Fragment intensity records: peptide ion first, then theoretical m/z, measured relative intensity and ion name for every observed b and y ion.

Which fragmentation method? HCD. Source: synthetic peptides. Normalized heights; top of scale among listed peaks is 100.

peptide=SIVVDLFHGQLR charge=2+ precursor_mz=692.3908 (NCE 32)
(175.119,10) y1|(201.123,100) b2|(288.203,4) y2|(300.192,59) b3|(379.209,5) y6(2+)|(399.260,7) b4|(416.262,4) y3|(435.751,10) y7(2+)
(456.253,1) b8(2+)|(473.283,39) y4|(493.264,18) y8(2+)|(514.287,10) b5|(542.799,31) y9(2+)|(592.333,39) y10(2+)|(610.342,54) y5|(627.371,3) b6
(648.875,2) y11(2+)|(757.410,49) y6|(774.440,1) b7|(870.494,34) y7|(911.499,2) b8|(968.520,4) b9|(985.521,64) y8|(1084.590,50) y9
(1096.579,2) b10|(1183.658,27) y10

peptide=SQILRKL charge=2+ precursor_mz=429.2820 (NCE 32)
(132.102,10) y1|(216.098,57) b2|(260.197,5) y2|(321.737,5) y5(2+)|(329.182,5) b3|(385.766,2) y6(2+)|(416.298,12) y3|(529.382,56) y4
(598.367,3) b5|(642.466,100) y5|(726.462,3) b6|(770.525,2) y6

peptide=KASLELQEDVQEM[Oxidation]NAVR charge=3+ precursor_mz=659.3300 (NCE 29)
(175.119,47) y1|(200.139,7) b2|(274.187,23) y2|(287.171,5) b3|(303.655,5) y5(2+)|(321.695,7) b6(2+)|(345.224,19) y3|(368.176,4) y6(2+)
(385.724,11) b7(2+)|(400.255,17) b4|(432.206,16) y7(2+)|(450.245,8) b8(2+)|(459.267,37) y4|(481.740,8) y8(2+)|(507.759,21) b9(2+)|(529.298,56) b5
(557.293,6) b10(2+)|(606.303,49) y5|(621.322,3) b11(2+)|(642.382,62) b6|(685.844,4) b12(2+)|(724.346,2) y12(2+)|(735.345,100) y6|(759.361,2) b13(2+)
(770.441,45) b7|(851.901,5) b15(2+)|(863.404,87) y7|(899.483,20) b8|(924.444,7) y16(2+)|(962.472,14) y8|(1014.510,91) b9|(1077.499,10) y9
(1113.579,27) b10|(1206.542,7) y10|(1241.637,4) b11